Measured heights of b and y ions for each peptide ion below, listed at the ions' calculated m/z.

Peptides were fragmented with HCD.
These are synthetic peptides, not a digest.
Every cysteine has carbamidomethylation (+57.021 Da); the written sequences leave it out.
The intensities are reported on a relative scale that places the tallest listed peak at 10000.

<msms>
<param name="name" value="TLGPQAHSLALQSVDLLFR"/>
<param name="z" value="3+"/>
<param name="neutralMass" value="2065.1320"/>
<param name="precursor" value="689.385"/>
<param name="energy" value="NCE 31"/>
<mz_array>175.1190 215.1390 272.1605 322.1874 425.2451 435.2714 453.2456 488.7642 489.2744 545.3062 545.8164 548.3555 568.3090 652.8515 663.3824 681.3930 702.3857 705.3679 762.4509 792.3999 849.4703 849.4828 905.4839 926.5074 976.5211 977.5414 1089.6051 1090.6255 1161.6626 1361.7787</mz_array>
<intensity_array>2281 6831 2117 2729 1092 2595 834 1074 1483 397 835 4705 279 415 8071 468 1013 1044 3589 754 10000 10000 1245 1087 2913 7681 2007 4133 456 442</intensity_array>
<annotation>"y_1" "b_2" "b_3" "y_2" "y_7(2+)" "y_3" "b_9(2+)" "b_10(2+)" "y_8(2+)" "b_11(2+)" "y_9(2+)" "y_4" "b_6" "b_13(2+)" "y_5" "y_12(2+)" "b_14(2+)" "b_7" "y_6" "b_8" "y_15(2+)" "y_7" "b_9" "y_17(2+)" "b_10" "y_8" "b_11" "y_9" "y_10" "y_12"</annotation>
</msms>

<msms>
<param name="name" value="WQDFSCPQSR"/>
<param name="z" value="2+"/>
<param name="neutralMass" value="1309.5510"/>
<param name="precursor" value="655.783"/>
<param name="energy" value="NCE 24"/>
<mz_array>175.1190 262.1510 315.1452 390.2096 430.1721 487.2623 562.7431 577.2405 664.2725 734.3250 824.3032 881.3934 996.4203 1049.4146 1124.4789</mz_array>
<intensity_array>239 468 3625 63 1122 3284 760 510 437 2659 414 2335 10000 59 865</intensity_array>
<annotation>"y_1" "y_2" "b_2" "y_3" "b_3" "y_4" "y_9(2+)" "b_4" "b_5" "y_6" "b_6" "y_7" "y_8" "b_8" "y_9"</annotation>
</msms>

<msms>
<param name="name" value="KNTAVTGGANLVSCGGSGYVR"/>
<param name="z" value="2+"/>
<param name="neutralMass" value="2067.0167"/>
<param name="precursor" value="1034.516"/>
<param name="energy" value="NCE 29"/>
<mz_array>175.1190 243.1452 415.2299 514.2984 800.4261 855.3777 942.4098 970.4681 1041.4781 1126.6215 1154.5623 1268.6052 1396.6638 1453.6852 1554.7329 1653.8013 1724.8385 1825.8861</mz_array>
<intensity_array>1464 1187 890 2561 1729 1664 5928 914 2067 967 1229 2417 2639 5342 10000 1761 1081 1022</intensity_array>
<annotation>"y_1" "b_2" "b_4" "b_5" "b_9" "y_8" "y_9" "y_20(2+)" "y_10" "b_12" "y_11" "y_12" "y_14" "y_15" "y_16" "y_17" "y_18" "y_19"</annotation>
</msms>

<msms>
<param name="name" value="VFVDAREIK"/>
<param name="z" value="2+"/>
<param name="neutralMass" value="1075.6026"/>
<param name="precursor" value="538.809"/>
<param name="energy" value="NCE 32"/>
<mz_array>147.1128 247.1441 260.1969 308.6925 346.2125 366.2060 389.2395 409.2138 415.7402 461.2395 489.2744 545.3406 616.3777 688.3777 731.4046 817.4203 830.4730 930.5043 977.5414</mz_array>
<intensity_array>1858 6221 1898 458 308 206 71 159 1885 127 5151 347 5522 322 6514 1985 10000 876 3164</intensity_array>
<annotation>"y_1" "b_2" "y_2" "y_5(2+)" "b_3" "y_6(2+)" "y_3" "b_7(2+)" "y_7(2+)" "b_4" "y_8(2+)" "y_4" "y_5" "b_6" "y_6" "b_7" "y_7" "b_8" "y_8"</annotation>
</msms>

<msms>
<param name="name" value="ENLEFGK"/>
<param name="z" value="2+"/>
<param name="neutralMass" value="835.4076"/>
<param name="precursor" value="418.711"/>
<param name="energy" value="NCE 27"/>
<mz_array>147.1128 204.1343 244.0928 297.1683 351.2027 480.2453 593.3293 707.3723</mz_array>
<intensity_array>3293 6323 909 401 10000 5342 3528 403</intensity_array>
<annotation>"y_1" "y_2" "b_2" "y_5(2+)" "y_3" "y_4" "y_5" "y_6"</annotation>
</msms>

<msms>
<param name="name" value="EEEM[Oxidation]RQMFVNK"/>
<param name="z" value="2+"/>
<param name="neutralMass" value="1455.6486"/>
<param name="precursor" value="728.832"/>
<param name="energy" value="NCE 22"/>
<mz_array>147.1128 261.1557 360.2242 507.2926 535.2677 549.2231 598.7574 599.7890 655.7788 664.3103 950.3706 1097.4391 1196.5074 1310.5504</mz_array>
<intensity_array>3447 10000 1793 1643 4570 960 1957 3303 1936 4377 1959 2524 9043 2678</intensity_array>
<annotation>"y_1" "y_2" "y_3" "y_4" "y_8(2+)" "b_8(2+)" "b_9(2+)" "y_9(2+)" "b_10(2+)" "y_10(2+)" "b_7" "b_8" "b_9" "b_10"</annotation>
</msms>

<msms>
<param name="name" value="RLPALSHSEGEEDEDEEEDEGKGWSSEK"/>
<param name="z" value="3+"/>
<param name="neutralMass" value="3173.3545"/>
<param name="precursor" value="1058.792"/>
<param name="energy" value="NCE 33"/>
<mz_array>147.1128 270.1924 363.1874 388.2323 431.7483 438.2823 450.2195 496.2696 524.7803 551.3664 589.3016 638.3984 653.8229 693.3203 711.3364 775.4573 775.8577 821.4152 833.3712 878.4366 897.8925 962.4138 991.5320 1007.4792 1084.4485 1122.5062 1148.9698 1251.5488 1306.6385 1380.5914 1421.6655</mz_array>
<intensity_array>1737 2878 2756 2402 2600 1709 4873 2179 3206 3794 4050 5688 4482 7480 10000 6099 1871 1562 5156 3599 2903 1876 2773 3806 3503 2034 2100 2827 1821 1729 2125</intensity_array>
<annotation>"y_1" "b_2" "y_3" "b_7(2+)" "b_8(2+)" "b_4" "y_4" "b_9(2+)" "b_10(2+)" "b_5" "b_11(2+)" "b_6" "b_12(2+)" "y_6" "b_13(2+)" "b_7" "b_14(2+)" "y_7" "b_15(2+)" "y_8" "b_16(2+)" "b_17(2+)" "b_9" "y_9" "b_19(2+)" "y_10" "b_20(2+)" "y_11" "b_12" "y_12" "b_13"</annotation>
</msms>

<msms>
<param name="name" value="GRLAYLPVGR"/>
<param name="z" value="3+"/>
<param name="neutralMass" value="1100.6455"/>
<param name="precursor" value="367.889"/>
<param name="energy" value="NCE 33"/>
<mz_array>175.1190 214.1299 214.6344 232.1404 271.1765 281.1608 327.2139 331.2088 398.2510 428.2616 541.3456 561.3143 674.3984</mz_array>
<intensity_array>1857 610 2527 1808 379 111 461 3330 2428 10000 135 6294 773</intensity_array>
<annotation>"y_1" "b_2" "y_4(2+)" "y_2" "y_5(2+)" "b_5(2+)" "b_3" "y_3" "b_4" "y_4" "y_5" "b_5" "b_6"</annotation>
</msms>

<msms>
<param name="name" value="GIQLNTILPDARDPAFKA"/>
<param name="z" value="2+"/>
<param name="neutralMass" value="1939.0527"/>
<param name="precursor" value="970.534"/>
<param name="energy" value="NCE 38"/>
<mz_array>171.1128 218.1499 299.1714 365.2183 412.2554 533.3082 627.3461 804.4363 875.4734 1087.5531 1200.6372 1313.7212 1407.7590 1414.7689 1528.8118 1641.8959</mz_array>
<intensity_array>2778 2141 7148 726 768 2207 441 1023 10000 7158 3916 1278 1176 1527 2083 1245</intensity_array>
<annotation>"b_2" "y_2" "b_3" "y_3" "b_4" "y_5" "b_6" "y_7" "y_8" "y_10" "y_11" "y_12" "b_13" "y_13" "y_14" "y_15"</annotation>
</msms>